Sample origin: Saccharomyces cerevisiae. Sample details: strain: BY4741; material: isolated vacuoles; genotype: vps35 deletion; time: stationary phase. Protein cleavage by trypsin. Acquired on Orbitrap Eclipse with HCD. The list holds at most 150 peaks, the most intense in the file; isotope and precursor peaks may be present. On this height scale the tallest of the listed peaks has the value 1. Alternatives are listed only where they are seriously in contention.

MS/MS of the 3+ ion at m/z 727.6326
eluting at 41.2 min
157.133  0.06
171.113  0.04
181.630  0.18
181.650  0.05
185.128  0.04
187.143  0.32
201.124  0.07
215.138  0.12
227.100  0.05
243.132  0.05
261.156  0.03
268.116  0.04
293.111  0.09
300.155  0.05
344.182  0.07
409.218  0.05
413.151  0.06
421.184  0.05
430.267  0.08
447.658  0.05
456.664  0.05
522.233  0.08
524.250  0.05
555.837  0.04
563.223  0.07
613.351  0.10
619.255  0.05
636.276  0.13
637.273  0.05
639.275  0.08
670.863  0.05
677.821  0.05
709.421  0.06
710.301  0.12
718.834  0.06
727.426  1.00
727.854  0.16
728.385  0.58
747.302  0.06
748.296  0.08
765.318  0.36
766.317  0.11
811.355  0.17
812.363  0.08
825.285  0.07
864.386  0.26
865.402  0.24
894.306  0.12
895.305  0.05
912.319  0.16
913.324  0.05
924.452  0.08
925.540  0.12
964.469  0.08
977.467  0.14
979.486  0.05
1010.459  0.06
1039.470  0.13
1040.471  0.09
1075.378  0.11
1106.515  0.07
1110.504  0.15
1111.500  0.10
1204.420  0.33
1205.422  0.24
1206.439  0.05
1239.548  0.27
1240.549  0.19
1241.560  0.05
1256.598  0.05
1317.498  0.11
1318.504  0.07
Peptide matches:
1) HDFYM[Oxidation]DSYELVENTC[Carbamidomethyl]NK [99%]
Chemical formula: C93H133N23O34S2
Monoisotopic mass: 2179.8827 Da
Precursor mass error: -3.1 ppm
Cleavages seen: 11 of 16
Protein's organism: Saccharomyces cerevisiae
Residues the ladder does not order: H1-Y4, M5-D6, N16-K17
Ion assignments:
* 215.14 = int(EL-CO)
* 243.13 = int(EL)
* 261.16 = y2
* 293.11 = int(YE)
* 413.15 = b6^2+
* 421.18 = y3
* 447.66 = b7-H2O^2+
* 456.66 = b7^2+
* 522.23 = y4
* 563.22 = b4
* 619.26 = y5-NH3
* 636.28 = y5
* 747.30 = y6-H2O
* 748.30 = y6-NH3
* 765.32 = y6
* 766.32 = y6 iso1
* 825.29 = b6
* 864.39 = y7
* 894.31 = b7-H2O
* 895.31 = b7-H2O iso1
* 912.32 = b7
* 913.32 = b7 iso1
* 977.47 = y8
* 1075.38 = b8
* 1106.52 = y9
* 1204.42 = b9
* 1205.42 = b9 iso1
* 1317.50 = b10
* 1318.50 = b10 iso1